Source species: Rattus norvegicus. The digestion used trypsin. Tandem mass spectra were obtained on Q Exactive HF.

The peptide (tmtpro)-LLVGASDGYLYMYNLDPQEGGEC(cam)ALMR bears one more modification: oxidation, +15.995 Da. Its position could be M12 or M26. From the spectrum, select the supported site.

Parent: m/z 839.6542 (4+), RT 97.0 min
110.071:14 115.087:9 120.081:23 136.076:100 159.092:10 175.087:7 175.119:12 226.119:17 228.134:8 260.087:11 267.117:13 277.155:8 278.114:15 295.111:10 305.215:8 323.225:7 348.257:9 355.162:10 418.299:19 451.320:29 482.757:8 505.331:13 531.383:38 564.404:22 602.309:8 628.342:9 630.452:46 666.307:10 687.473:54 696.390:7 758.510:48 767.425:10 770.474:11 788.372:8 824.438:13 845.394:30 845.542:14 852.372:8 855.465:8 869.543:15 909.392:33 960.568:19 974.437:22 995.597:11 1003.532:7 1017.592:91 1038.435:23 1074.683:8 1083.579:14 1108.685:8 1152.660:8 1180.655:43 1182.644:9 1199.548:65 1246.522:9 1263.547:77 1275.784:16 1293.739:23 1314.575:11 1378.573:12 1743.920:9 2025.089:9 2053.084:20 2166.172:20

M26, not M12, is consistent with y8 at 909.392, y9 at 1038.435 and y11 at 1263.547. M26 bears the modification, and the peptide is (tmtpro)-LLVGASDGYLYMYNLDPQEGGEC(cam)ALM(ox)R.

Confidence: secure, 99%
Interpreted peaks: [(136.076, "imm Y"), (175.119, "y1"), (226.119, "int PQ"), (228.134, "int NL"), (260.087, "int SDG"), (267.117, "int YM-28"), (277.155, "int YL"), (278.114, "int YN"), (295.111, "int YM"), (305.215, "whole tag"), (355.162, "int PQE"), (418.299, "b1"), (531.383, "b2"), (602.309, "y5-64"), (630.452, "b3"), (666.307, "y5"), (687.473, "b4"), (758.510, "b5"), (788.372, "y7-64"), (845.394, "y8-64"), (845.542, "b6"), (852.372, "y7"), (909.392, "y8"), (960.568, "b7"), (974.437, "y9-64"), (1017.592, "b8"), (1038.435, "y9"), (1152.660, "a9"), (1180.655, "b9"), (1199.548, "y11-64"), (1246.522, "y11-17"), (1263.547, "y11"), (1293.739, "b10"), (1314.575, "y12-64"), (1378.573, "y12")]